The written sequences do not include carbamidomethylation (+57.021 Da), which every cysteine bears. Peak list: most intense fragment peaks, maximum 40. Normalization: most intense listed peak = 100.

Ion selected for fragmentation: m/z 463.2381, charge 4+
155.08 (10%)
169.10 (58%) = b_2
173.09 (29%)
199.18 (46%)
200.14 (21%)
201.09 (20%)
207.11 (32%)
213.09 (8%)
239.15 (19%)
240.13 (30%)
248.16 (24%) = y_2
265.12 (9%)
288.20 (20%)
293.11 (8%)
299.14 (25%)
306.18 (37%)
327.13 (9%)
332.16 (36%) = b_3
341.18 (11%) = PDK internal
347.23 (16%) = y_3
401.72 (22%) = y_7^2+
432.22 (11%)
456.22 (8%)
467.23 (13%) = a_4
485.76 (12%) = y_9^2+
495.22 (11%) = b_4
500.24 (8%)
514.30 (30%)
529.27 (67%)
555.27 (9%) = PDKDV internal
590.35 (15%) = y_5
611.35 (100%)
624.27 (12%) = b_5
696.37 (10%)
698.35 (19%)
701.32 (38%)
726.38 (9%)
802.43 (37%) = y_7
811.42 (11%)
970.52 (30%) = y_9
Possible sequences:
- PAYYEQKPAPDKDVTK 0.99
Modified residues: none
Chemical formula: C84H128N20O27
Calculated monoisotopic mass: 1848.9258 Da
Error: -1.3 ppm
Share of listed intensity explained: 33%
Protein match: Lipopolysaccharide export system protein LptH (lptH, Q9HVV7)
Protein's organism: Pseudomonas aeruginosa
Stretches of unproven order: P1-A2, Q6-K7, P8-A9, P10-D11, K12-D13, T15-K16

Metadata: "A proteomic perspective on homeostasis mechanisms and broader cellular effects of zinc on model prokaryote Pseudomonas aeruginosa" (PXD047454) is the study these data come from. The origin of the sample is Pseudomonas aeruginosa PAO1. Sample conditions: material: cells; medium: M9 minimal medium; time: 16 h (mid-log phase). Proteins were digested with trypsin. Acquired on Q Exactive.